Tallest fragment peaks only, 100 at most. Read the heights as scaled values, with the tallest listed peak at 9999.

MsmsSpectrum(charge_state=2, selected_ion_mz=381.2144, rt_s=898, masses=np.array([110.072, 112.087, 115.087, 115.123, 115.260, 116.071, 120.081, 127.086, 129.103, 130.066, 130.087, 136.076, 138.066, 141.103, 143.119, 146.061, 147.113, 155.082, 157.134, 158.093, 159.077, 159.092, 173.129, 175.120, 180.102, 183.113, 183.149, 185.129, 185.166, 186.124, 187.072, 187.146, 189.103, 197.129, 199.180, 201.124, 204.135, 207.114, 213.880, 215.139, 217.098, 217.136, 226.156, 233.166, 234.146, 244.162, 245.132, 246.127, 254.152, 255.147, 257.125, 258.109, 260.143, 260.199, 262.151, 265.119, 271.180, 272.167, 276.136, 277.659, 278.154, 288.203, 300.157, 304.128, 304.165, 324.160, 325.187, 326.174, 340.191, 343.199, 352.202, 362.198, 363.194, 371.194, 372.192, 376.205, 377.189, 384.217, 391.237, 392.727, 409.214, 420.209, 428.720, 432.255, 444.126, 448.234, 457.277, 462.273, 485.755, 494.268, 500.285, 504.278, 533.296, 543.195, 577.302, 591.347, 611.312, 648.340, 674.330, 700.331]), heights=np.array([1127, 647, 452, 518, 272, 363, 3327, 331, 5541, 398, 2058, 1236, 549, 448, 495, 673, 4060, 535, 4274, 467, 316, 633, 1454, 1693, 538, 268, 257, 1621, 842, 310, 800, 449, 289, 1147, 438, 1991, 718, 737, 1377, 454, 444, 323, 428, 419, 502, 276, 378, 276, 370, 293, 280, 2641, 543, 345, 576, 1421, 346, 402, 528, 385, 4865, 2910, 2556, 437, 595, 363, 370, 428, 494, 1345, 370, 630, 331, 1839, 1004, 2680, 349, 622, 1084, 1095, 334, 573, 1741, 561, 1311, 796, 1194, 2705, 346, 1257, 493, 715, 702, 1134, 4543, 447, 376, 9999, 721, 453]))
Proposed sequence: IADAIMK
Assignment confidence: confident
Molecular formula: C33H60N8O10S | Error: -1.4 ppm | Protein: Fumarate hydratase, mitochondrial (fh, Q7SX99) | Position in protein: 115-121 | Organism: Danio rerio | Observed mass: 760.414 Da | Residues the ladder does not order: none
Explained peaks: 147.113 [y1], 278.154 [y2], 391.237 [y3], 462.273 [y4], 577.302 [y5], 648.340 [y6], 185.129 [b2], 300.157 [b3], 371.194 [b4], 129.103 [y1-H2O], 130.087 [y1-NH3], 260.143 [y2-H2O], 157.134 [a2], 343.199 [a4], 258.109 [int(ADA)]

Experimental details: Biological source: Danio rerio. Sample details: material: gastrointestinal tract. Peptides were generated by digestion with trypsin. The instrument was Q Exactive HF, and the fragmentation method was HCD.